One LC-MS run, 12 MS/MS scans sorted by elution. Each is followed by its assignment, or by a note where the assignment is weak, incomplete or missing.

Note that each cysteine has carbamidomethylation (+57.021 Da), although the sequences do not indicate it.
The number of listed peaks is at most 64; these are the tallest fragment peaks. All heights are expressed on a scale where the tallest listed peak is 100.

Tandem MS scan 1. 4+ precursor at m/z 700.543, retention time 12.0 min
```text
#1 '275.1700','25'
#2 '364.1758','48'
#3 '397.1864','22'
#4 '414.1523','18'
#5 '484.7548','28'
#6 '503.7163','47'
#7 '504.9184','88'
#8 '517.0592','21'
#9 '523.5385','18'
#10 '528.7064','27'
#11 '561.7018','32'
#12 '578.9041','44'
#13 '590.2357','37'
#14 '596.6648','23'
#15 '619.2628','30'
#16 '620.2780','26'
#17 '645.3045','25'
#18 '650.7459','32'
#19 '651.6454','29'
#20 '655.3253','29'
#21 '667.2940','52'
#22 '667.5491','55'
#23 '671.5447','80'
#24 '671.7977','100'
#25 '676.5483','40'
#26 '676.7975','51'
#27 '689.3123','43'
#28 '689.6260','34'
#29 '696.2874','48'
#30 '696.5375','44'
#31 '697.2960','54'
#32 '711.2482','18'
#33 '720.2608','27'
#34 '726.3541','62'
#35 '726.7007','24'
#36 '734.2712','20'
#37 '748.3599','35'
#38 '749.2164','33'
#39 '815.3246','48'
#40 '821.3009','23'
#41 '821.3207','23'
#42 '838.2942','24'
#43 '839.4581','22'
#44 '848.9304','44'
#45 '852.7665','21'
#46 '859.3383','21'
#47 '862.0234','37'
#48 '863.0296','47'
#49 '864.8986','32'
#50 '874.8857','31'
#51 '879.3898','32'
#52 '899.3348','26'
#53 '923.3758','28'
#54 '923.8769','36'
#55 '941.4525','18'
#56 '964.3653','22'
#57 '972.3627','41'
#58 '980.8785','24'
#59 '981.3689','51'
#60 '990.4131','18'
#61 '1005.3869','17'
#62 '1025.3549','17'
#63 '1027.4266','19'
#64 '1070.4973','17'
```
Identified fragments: 275.1700: y2, 619.2628: b6, 655.3253: y5, 689.3123: y18(3+), 696.2874: precursor-17(4+), 696.5375: precursor-17(4+) isotope, 726.3541: y6, 734.2712: b7, 821.3009: b8, 839.4581: y7, 862.0234: y23(3+), 972.3627: b18-17(2+), 980.8785: b18(2+), 1005.3869: b10
Hits:
* KSDGACDSPSSDKENSS[Phospho]QIAQDHQK (0.25)
* KSDGACDSPSSDKENS[Phospho]SQIAQDHQK (0.25)
* KSDGACDS[Phospho]PSSDKENSSQIAQDHQK (0.15)
* KSDGACDSPSS[Phospho]DKENSSQIAQDHQK (0.15)
Positional isomers that this scan does not fully resolve.

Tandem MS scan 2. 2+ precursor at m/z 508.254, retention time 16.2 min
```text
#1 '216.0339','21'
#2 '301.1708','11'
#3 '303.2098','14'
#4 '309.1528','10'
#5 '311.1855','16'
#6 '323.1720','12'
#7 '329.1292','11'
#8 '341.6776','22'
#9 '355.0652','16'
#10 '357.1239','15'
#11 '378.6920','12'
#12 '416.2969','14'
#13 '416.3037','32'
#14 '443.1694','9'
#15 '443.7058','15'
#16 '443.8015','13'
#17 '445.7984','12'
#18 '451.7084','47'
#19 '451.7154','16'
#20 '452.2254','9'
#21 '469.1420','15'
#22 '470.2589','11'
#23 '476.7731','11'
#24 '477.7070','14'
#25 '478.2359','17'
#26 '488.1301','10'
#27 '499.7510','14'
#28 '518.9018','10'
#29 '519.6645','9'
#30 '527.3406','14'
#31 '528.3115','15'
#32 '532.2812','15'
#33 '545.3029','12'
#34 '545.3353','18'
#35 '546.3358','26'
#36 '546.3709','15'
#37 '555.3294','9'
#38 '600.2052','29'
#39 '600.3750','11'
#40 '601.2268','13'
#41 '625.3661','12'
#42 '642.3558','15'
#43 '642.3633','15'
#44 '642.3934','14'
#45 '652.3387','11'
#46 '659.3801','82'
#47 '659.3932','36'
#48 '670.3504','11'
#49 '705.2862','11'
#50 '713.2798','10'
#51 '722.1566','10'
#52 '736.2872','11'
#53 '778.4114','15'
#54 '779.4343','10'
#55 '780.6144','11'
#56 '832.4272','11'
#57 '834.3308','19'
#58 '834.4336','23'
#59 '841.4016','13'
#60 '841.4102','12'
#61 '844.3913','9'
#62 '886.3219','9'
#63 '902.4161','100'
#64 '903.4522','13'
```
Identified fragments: 303.2098: y2, 329.1292: a2, 357.1239: b2, 416.2969: y3, 443.1694: a3, 451.7084: y6(2+), 528.3115: y4-17, 545.3353: y4, 600.2052: b4, 642.3558: y5-17, 659.3801: y5, 713.2798: b5, 841.4016: b6, 902.4161: y6
Hits:
* LY[Phospho]NELKR (0.99)

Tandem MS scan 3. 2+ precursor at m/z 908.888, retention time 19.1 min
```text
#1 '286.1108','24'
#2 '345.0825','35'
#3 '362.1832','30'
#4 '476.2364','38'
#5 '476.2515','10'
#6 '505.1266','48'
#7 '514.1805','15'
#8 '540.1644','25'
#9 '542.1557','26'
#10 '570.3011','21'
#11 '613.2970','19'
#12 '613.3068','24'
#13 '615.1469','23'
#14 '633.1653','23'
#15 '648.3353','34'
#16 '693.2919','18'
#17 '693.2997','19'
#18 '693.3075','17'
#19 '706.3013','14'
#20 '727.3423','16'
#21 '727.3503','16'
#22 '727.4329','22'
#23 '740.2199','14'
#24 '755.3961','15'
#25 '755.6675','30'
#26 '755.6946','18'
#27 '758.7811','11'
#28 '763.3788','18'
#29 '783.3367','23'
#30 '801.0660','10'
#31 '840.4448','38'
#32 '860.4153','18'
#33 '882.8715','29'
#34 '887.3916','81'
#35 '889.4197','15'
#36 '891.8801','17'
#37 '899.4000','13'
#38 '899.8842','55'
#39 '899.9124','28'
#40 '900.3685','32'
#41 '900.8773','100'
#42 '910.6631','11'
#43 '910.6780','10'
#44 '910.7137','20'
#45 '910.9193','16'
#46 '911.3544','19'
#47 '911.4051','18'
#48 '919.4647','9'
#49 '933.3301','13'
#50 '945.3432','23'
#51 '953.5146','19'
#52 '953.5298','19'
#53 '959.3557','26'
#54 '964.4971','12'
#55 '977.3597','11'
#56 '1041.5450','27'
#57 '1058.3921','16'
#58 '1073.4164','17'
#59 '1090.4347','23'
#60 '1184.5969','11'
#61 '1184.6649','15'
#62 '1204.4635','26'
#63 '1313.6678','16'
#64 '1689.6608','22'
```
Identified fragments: 345.0825: b2, 476.2515: y4, 613.3068: y5, 633.1653: b4, 727.3503: y6, 840.4448: y7, 899.8842: precursor-18(2+), 900.3685: precursor-17(2+), 953.5146: y8, 977.3597: b8, 1073.4164: b9-17, 1090.4347: b9, 1184.5969: y11, 1204.4635: b10
Hits:
* TY[Phospho]CQSGSLLNHNTNK (0.85)
* T[Phospho]YCQSGSLLNHNTNK (0.10)
Positional isomers that this scan does not fully resolve.

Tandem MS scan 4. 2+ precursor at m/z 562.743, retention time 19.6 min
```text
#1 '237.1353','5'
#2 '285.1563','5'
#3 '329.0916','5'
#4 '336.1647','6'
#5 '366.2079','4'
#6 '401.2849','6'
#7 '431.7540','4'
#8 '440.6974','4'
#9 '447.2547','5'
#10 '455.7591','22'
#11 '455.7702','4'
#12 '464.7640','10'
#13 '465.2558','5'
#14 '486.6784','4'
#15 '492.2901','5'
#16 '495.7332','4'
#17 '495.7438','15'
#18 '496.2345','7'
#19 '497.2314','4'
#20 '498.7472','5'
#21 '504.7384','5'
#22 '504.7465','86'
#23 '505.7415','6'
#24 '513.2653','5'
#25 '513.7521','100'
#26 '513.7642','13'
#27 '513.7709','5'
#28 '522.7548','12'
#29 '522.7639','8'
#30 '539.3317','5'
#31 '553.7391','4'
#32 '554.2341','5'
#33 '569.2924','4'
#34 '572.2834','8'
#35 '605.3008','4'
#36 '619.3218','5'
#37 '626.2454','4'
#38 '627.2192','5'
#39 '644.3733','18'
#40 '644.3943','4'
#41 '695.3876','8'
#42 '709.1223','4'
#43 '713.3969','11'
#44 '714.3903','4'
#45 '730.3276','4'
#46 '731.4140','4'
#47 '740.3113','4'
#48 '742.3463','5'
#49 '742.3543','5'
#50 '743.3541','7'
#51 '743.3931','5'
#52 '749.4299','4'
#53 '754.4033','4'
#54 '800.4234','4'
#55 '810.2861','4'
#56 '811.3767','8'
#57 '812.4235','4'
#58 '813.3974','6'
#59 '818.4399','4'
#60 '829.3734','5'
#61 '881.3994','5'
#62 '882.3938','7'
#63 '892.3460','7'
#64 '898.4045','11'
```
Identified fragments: 285.1563: b3-98, 366.2079: y7-98(2+), 401.2849: y3, 513.7521: precursor-98(2+), 553.7391: precursor-18(2+), 554.2341: precursor-17(2+), 644.3733: y6-98, 731.4140: y7-98, 742.3463: y6, 811.3767: y7-18, 829.3734: y7, 898.4045: y8-98
Hits:
* KS[Phospho]SSSS[Phospho]LLR (0.35)
* KS[Phospho]SSS[Phospho]SLLR (0.20)
* KS[Phospho]SS[Phospho]SSLLR (0.20)
* KSS[Phospho]SSS[Phospho]LLR (0.10)
Positional isomers that this scan does not fully resolve.

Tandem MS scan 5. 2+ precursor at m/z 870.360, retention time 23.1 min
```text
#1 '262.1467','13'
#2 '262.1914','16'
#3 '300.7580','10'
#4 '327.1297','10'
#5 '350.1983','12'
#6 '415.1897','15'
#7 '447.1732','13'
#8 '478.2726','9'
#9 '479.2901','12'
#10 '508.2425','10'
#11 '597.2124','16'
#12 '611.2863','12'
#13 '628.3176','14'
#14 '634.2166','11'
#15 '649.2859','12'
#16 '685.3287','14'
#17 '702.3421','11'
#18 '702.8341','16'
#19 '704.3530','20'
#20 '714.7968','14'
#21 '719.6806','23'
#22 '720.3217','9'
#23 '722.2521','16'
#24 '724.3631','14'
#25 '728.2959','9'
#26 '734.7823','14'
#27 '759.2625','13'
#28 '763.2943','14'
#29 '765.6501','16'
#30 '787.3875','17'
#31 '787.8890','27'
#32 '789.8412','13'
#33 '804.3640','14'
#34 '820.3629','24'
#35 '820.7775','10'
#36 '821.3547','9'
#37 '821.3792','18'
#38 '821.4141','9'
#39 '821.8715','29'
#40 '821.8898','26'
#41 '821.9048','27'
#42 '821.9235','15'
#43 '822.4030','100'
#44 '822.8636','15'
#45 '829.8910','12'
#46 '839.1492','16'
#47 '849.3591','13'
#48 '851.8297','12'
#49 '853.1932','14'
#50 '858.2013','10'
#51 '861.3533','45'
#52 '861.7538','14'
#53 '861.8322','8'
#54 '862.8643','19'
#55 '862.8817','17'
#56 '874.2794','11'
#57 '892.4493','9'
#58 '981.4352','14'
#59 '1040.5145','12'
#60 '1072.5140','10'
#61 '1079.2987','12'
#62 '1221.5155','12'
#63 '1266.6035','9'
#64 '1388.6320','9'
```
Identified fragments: 262.1467: y2, 634.2166: b5, 704.3530: y6, 763.2943: y13(2+), 787.3875: y7-18, 821.3792: precursor-98(2+), 861.3533: precursor-18(2+), 861.8322: precursor-17(2+), 1221.5155: y11
Hits:
* TLHS[Phospho]DDEGTVLDDSR (0.85)

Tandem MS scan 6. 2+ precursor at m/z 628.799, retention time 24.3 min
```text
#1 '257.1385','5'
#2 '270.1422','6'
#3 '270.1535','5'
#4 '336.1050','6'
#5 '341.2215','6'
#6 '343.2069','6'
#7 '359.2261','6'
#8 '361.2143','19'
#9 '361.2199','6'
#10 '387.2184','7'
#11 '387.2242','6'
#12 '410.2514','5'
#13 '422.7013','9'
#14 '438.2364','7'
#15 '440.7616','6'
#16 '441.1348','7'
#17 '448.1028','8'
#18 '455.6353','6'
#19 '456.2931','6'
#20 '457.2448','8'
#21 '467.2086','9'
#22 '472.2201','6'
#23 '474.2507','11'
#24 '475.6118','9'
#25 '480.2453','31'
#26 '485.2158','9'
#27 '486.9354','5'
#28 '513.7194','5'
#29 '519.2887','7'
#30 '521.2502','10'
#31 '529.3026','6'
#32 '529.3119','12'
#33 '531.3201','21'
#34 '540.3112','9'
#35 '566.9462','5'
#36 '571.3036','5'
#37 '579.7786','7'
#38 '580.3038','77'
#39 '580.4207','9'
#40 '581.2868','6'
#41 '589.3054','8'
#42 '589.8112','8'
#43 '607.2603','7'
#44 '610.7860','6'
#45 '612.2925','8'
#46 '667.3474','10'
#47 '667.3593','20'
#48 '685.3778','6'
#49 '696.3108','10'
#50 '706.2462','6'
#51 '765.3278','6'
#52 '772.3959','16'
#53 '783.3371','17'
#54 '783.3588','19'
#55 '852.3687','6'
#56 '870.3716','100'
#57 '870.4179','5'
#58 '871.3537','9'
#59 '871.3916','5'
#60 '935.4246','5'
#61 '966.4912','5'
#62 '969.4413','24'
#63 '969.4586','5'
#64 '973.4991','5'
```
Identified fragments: 270.1422: b3-18, 343.2069: y3-18, 359.2261: a4, 361.2199: y3, 387.2242: b4, 474.2507: b5, 485.2158: y9(2+), 529.3119: y5, 696.3108: y6, 765.3278: y7-18, 772.3959: y8-98, 783.3371: y7, 852.3687: y8-18, 870.3716: y8, 969.4413: y9
Hits:
* SSLVSSS[Phospho]PASVR (0.95)

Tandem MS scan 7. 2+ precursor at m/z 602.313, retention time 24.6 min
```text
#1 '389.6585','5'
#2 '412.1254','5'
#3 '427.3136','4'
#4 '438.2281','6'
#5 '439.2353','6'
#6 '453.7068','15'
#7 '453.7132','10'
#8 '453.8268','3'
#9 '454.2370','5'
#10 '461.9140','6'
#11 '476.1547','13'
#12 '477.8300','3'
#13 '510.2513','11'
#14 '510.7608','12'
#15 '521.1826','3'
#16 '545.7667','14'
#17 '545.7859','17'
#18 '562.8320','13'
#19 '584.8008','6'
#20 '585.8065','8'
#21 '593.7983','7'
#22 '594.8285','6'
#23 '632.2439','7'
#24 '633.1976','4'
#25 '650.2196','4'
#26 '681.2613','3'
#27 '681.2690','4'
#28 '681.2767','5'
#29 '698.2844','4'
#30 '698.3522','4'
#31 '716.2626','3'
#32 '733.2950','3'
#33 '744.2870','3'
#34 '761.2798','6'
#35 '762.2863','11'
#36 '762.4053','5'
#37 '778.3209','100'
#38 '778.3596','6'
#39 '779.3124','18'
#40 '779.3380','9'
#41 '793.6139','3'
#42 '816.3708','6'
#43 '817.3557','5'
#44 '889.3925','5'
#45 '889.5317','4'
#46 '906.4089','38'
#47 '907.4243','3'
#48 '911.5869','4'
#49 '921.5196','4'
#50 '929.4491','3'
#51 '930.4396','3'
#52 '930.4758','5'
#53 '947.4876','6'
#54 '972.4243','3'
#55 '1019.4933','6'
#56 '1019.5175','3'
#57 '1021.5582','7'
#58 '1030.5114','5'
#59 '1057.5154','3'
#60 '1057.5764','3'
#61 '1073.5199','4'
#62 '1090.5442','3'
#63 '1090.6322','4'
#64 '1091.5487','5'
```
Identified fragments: 389.6585: y5(2+), 438.2281: y3, 453.7068: y6(2+), 510.2513: y7(2+), 545.7667: y8(2+), 593.7983: precursor-17(2+), 632.2439: int(KPY[Phospho]Y), 681.2613: y4, 761.2798: y5-17, 778.3209: y5, 889.3925: y6-17, 906.4089: y6, 929.4491: b7, 1019.4933: y7, 1057.5154: b8, 1073.5199: y8-17, 1090.5442: y8
Hits:
* LAIKPY[Phospho]YQK (0.65)
* LAIKPYY[Phospho]QK (0.35)
Positional isomers that this scan does not fully resolve.

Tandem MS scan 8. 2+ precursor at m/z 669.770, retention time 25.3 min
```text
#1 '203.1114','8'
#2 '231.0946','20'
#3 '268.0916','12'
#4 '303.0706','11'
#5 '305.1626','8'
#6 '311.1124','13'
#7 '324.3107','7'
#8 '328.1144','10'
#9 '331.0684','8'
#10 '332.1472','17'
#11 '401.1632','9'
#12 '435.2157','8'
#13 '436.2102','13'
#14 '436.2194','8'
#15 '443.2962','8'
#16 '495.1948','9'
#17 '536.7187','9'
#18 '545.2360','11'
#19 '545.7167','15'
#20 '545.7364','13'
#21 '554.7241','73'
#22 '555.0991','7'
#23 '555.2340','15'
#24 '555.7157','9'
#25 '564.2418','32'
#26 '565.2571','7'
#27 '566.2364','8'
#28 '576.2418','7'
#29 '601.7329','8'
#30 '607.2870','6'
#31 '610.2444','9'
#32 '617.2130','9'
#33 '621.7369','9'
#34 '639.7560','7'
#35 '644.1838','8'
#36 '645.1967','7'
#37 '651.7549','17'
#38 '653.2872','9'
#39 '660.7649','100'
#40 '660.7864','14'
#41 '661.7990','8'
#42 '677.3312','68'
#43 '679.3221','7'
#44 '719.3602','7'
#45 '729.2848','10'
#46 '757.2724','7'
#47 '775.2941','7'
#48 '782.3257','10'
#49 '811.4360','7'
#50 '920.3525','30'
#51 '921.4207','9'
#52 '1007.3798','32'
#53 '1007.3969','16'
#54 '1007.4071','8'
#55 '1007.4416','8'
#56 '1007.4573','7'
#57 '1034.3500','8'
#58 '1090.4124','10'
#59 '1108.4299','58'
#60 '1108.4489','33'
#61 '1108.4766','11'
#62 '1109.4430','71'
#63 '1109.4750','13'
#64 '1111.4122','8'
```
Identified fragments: 231.0946: b2, 331.0684: int(SY[Phospho]), 332.1472: b3, 401.1632: b4-18, 495.1948: y7-18(2+), 545.7167: y8-18(2+), 554.7241: y8(2+), 564.2418: y4, 610.2444: y9-18(2+), 644.1838: b5-18, 660.7649: precursor-18(2+), 677.3312: y5, 757.2724: b6-18, 775.2941: b6, 920.3525: y6, 1007.3969: y7, 1090.4124: y8-18, 1108.4299: y8, 1109.4430: y8 isotope
Hits:
* TETSY[Phospho]LEMER (0.99)

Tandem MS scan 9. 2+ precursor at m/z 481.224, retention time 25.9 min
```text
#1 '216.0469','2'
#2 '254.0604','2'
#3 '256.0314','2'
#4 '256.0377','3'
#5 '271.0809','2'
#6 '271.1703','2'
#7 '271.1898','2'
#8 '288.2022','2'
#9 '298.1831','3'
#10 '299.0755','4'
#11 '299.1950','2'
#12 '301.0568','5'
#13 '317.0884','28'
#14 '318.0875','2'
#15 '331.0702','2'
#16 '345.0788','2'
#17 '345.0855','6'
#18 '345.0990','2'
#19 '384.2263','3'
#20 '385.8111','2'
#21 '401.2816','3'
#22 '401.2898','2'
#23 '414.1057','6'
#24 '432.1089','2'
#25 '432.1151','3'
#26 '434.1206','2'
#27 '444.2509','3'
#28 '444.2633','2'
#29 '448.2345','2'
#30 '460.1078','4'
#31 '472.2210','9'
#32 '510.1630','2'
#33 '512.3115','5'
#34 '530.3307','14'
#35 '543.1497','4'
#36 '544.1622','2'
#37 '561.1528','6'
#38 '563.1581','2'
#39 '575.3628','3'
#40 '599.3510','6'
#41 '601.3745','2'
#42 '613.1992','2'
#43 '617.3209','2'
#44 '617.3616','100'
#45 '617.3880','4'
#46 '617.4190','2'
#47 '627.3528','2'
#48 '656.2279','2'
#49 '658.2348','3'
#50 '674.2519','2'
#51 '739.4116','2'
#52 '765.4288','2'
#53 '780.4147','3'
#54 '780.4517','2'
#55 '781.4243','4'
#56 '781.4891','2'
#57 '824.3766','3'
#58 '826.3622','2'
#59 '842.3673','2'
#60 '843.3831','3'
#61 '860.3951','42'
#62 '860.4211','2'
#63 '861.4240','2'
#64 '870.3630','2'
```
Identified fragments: 288.2022: y2, 317.0884: a2, 331.0702: int(Y[Phospho]S), 345.0855: b2, 401.2898: y3, 414.1057: b3-18, 432.1151: b3, 472.2210: precursor-18(2+), 512.3115: y4-18, 530.3307: y4, 543.1497: b4-18, 561.1528: b4, 599.3510: y5-18, 617.3616: y5, 656.2279: b5-18, 674.2519: b5, 842.3673: y6-18, 860.3951: y6
Hits:
* TY[Phospho]SELLR (0.99)

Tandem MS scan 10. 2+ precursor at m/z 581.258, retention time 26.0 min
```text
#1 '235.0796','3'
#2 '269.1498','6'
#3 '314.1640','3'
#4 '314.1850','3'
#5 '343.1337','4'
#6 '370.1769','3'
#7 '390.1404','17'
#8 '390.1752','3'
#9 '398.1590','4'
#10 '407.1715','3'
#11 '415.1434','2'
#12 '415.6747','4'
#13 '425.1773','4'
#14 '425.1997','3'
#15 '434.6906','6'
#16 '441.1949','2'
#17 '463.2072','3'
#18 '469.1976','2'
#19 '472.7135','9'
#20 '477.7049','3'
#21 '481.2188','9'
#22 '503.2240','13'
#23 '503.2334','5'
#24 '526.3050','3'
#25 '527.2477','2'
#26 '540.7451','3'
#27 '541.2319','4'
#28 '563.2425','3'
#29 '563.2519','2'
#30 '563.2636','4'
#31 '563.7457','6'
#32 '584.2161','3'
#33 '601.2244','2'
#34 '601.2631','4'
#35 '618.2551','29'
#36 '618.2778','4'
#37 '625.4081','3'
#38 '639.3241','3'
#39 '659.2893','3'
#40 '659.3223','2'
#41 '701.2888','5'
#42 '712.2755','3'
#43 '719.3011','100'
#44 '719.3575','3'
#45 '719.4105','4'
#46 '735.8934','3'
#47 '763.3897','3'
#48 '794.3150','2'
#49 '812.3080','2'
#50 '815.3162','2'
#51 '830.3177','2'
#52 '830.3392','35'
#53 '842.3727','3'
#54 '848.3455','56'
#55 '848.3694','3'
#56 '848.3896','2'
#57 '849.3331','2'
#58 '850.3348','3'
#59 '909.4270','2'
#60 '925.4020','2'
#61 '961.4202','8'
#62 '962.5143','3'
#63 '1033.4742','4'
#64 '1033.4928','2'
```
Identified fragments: 390.1404: y2, 415.6747: y6-18(2+), 425.1997: b4-18, 481.2188: y7(2+), 503.2240: y3, 601.2244: y4-17, 618.2551: y4, 659.2893: b6, 701.2888: y5-18, 719.3011: y5, 830.3392: y6-18, 848.3455: y6, 961.4202: y7
Hits:
* EALETDLY[Phospho]K (0.99)

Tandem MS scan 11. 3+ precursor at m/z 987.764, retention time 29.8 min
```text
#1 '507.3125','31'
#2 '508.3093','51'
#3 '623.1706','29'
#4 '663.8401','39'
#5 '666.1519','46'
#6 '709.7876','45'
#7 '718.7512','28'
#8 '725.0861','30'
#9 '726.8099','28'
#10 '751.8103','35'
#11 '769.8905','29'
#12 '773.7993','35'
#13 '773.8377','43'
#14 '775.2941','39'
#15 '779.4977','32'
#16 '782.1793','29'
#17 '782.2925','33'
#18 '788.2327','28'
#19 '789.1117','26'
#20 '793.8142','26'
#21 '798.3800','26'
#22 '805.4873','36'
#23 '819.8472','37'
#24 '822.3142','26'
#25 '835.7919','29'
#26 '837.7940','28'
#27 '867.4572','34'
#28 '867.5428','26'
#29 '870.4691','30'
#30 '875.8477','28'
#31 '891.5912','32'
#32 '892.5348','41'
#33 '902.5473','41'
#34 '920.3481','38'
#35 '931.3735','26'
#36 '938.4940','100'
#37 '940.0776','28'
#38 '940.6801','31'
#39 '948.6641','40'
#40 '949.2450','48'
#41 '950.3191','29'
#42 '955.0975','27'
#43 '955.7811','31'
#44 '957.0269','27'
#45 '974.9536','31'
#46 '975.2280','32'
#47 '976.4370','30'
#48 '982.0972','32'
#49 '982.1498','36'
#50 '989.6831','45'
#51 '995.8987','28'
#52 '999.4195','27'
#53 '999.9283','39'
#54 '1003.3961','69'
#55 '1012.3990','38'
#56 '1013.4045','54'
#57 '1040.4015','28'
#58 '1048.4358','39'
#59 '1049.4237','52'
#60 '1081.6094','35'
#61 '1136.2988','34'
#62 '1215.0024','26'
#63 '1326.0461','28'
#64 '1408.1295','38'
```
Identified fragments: 508.3093: y4, 775.2941: b14(2+), 867.4572: y8, 938.4940: y9, 955.0975: precursor-98(3+), 1003.3961: b20-18(2+), 1012.3990: b20(2+), 1326.0461: b27-17(2+)
Hits:
* LTRY[Phospho]SQGDDDGSSSSGGSSVAGSQSTLFK (0.35)
* LTRYS[Phospho]QGDDDGSSSSGGSSVAGSQSTLFK (0.05)
Positional isomers that this scan does not fully resolve.

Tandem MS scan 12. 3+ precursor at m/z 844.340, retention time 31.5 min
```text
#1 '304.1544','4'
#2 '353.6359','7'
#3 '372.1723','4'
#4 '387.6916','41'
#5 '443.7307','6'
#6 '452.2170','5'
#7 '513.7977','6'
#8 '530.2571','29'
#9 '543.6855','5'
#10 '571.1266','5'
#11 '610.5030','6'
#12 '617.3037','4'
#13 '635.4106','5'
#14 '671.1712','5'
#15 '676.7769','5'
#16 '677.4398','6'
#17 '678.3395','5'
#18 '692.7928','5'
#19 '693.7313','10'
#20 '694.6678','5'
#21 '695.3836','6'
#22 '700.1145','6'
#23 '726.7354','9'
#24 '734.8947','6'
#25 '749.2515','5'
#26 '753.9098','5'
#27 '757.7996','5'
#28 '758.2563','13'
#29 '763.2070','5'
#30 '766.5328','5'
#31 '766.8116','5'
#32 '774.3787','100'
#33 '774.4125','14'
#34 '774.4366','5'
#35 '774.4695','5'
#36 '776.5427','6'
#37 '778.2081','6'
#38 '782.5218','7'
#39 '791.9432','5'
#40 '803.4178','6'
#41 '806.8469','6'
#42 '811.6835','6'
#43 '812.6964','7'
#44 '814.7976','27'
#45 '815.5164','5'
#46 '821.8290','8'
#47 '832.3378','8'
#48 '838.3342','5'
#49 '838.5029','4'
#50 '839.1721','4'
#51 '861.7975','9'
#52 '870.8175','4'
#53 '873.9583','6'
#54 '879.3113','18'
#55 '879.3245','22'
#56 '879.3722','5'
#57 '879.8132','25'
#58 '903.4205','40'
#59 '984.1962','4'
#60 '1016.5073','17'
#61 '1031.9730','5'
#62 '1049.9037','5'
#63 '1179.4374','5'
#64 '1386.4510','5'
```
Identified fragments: 387.6916: y6(2+), 452.2170: y7(2+), 530.2571: y4, 693.7313: b11(2+), 749.2515: b12-18(2+), 758.2563: b12(2+), 774.3787: y6, 811.6835: precursor-98(3+), 814.7976: b13(2+), 838.3342: precursor-18(3+), 879.3113: b14(2+), 879.8132: b14(2+) isotope, 903.4205: y7, 1016.5073: y8, 1049.9037: b17(2+), 1386.4510: b11
Hits:
* EKEDNS[Phospho]SEEEEEIEPFPEER (0.50)
* EKEDNSS[Phospho]EEEEEIEPFPEER (0.40)
Positional isomers that this scan does not fully resolve.

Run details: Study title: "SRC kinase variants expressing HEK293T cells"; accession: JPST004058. The biological source of the sample is Homo sapiens. The sample: strain: HEK293T; material: cell lysate; extract: TiO2 phosphopeptide enrichment. Proteolysis was carried out with trypsin.